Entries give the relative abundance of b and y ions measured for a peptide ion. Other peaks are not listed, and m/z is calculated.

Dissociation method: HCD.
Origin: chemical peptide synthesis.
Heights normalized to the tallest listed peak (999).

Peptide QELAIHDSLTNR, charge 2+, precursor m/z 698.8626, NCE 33
175.119 = 609 (y1)
258.108 = 115 (b2)
289.162 = 280 (y2)
371.193 = 145 (b3)
442.230 = 125 (b4)
503.294 = 999 (y4)
705.353 = 144 (y6)
1108.563 = 258 (b10)

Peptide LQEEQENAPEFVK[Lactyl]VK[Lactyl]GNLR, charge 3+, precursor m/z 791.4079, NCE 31
175.119 = 521 (y1)
242.150 = 715 (b2)
288.203 = 161 (y2)
330.195 = 43 (y5(2+))
371.193 = 228 (b3)
379.730 = 101 (y6(2+))
402.246 = 98 (y3)
459.267 = 920 (y4)
479.788 = 231 (y7(2+))
500.235 = 126 (b4)
529.322 = 75 (y8(2+))
602.856 = 84 (y9(2+))
628.294 = 312 (b5)
659.383 = 999 (y5)
715.904 = 163 (y11(2+))
751.422 = 19 (y12(2+))
757.336 = 108 (b6)
758.452 = 992 (y6)
807.886 = 7 (b13(2+))
871.379 = 102 (b7)
942.416 = 430 (b8)
957.478 = 21 (b15(2+))
958.568 = 703 (y7)
1057.636 = 249 (y8)
1168.512 = 67 (b10)
1204.705 = 267 (y9)
1315.580 = 66 (b11)
1333.747 = 44 (y10)
1414.649 = 76 (b12)
1430.800 = 138 (y11)
1501.837 = 9 (y12)

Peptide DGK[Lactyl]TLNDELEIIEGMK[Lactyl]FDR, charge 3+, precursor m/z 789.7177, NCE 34
175.119 = 999 (y1)
290.146 = 96 (y2)
373.172 = 210 (b3)
437.214 = 303 (y3)
474.219 = 112 (b4)
637.330 = 175 (y4)
768.371 = 382 (y5)
825.392 = 812 (y6)
954.435 = 701 (y7)
1067.519 = 509 (y8)
1180.603 = 164 (y9)
1187.543 = 106 (b10)

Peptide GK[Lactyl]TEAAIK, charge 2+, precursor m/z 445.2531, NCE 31
147.113 = 444 (y1)
258.145 = 386 (b2)
260.197 = 155 (y2)
331.234 = 53 (y3)
359.193 = 76 (b3)
416.742 = 92 (y7(2+))
488.235 = 25 (b4)
531.314 = 156 (y5)
559.272 = 11 (b5)
630.309 = 11 (b6)
632.361 = 999 (y6)
743.393 = 23 (b7)

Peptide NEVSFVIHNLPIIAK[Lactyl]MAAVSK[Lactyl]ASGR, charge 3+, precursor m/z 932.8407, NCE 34
175.119 = 515 (y1)
232.140 = 141 (y2)
244.093 = 303 (b2)
390.210 = 171 (y4)
590.326 = 311 (y5)
625.830 = 264 (b11(2+))
677.358 = 778 (y6)
776.426 = 552 (y7)
847.463 = 766 (y8)
918.500 = 999 (y9)
1040.516 = 203 (b9)
1049.541 = 747 (y10)
1153.600 = 607 (b10)
1320.694 = 369 (y12)
1363.737 = 235 (b12)
1547.858 = 365 (b14)

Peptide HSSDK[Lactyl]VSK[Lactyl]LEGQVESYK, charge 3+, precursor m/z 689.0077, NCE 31
147.113 = 828 (y1)
199.108 = 140 (y3(2+))
225.098 = 125 (b2)
310.176 = 195 (y2)
314.140 = 283 (b5(2+))
363.674 = 236 (b6(2+))
397.208 = 299 (y3)
407.190 = 173 (b7(2+))
427.157 = 106 (b4)
526.251 = 218 (y4)
625.319 = 355 (y5)
626.825 = 25 (y10(2+))
627.273 = 379 (b5)
670.341 = 796 (y11(2+))
726.342 = 767 (b6)
770.386 = 42 (b13(2+))
810.399 = 768 (y7)
813.374 = 131 (b7)
834.907 = 162 (b14(2+))
877.446 = 157 (y14(2+))
920.962 = 13 (y15(2+))
939.442 = 999 (y8)
964.478 = 54 (y16(2+))
1013.490 = 391 (b8)
1052.526 = 345 (y9)
1339.674 = 42 (y11)

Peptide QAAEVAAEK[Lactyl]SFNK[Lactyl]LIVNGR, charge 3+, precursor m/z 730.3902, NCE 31
175.119 = 993 (y1)
200.103 = 539 (b2)
232.140 = 400 (y2)
271.140 = 59 (b3)
346.183 = 719 (y3)
400.183 = 140 (b4)
436.272 = 373 (y7(2+))
445.252 = 999 (y4)
493.293 = 190 (y8(2+))
499.251 = 46 (b5)
529.262 = 118 (b10(2+))
558.336 = 800 (y5)
570.288 = 405 (b6)
602.796 = 212 (b11(2+))
641.325 = 243 (b7)
671.420 = 939 (y6)
810.441 = 29 (y13(2+))
845.960 = 93 (y14(2+))
871.536 = 235 (y7)
970.484 = 61 (b9)
1008.026 = 132 (b18(2+))
1057.516 = 55 (b10)
1132.647 = 84 (y9)
1219.679 = 203 (y10)
1318.627 = 200 (b12)